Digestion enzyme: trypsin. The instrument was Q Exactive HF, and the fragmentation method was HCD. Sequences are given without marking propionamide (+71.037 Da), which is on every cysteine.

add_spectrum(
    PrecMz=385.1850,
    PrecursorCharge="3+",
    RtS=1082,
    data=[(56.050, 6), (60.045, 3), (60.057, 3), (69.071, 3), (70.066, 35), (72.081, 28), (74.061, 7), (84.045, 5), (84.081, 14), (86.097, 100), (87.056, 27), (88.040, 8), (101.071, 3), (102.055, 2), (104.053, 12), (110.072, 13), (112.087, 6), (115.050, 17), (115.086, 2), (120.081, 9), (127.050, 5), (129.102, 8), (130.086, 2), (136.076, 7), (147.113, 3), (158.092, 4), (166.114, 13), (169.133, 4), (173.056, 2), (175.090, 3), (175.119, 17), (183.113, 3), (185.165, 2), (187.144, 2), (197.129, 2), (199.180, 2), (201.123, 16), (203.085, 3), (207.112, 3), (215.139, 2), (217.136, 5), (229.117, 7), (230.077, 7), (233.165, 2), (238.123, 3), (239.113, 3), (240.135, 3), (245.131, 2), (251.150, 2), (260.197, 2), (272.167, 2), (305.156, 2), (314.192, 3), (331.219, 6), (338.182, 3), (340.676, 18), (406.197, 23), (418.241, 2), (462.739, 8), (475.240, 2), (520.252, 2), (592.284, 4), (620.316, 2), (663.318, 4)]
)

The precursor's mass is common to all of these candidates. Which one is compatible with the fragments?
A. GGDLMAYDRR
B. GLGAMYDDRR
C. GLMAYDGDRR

Final answer: A, GGDLMAYDRR. Matched b and y ions per candidate: 10 for A, 3 for B and 3 for C.

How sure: secure
Fragment ions:
immonium L/I	86.097
a2	87.056
immonium D	88.040
immonium M	104.053
immonium R-NH3	112.087
b2	115.050
immonium Y	136.076
y1-NH3	158.092
y2^2	166.114
internal GD	173.056
internal MA-CO	175.090
y1	175.119
internal DL-CO	201.123
internal MA	203.085
internal LM-CO	217.136
internal DL	229.117
b3	230.077
internal LM	245.131
y4^2	305.156
y2-NH3	314.192
y2	331.219
y5^2	340.676
y6^2	406.197
y7^2	462.739
y8^2	520.252
y4-NH3	592.284
y5-NH3	663.318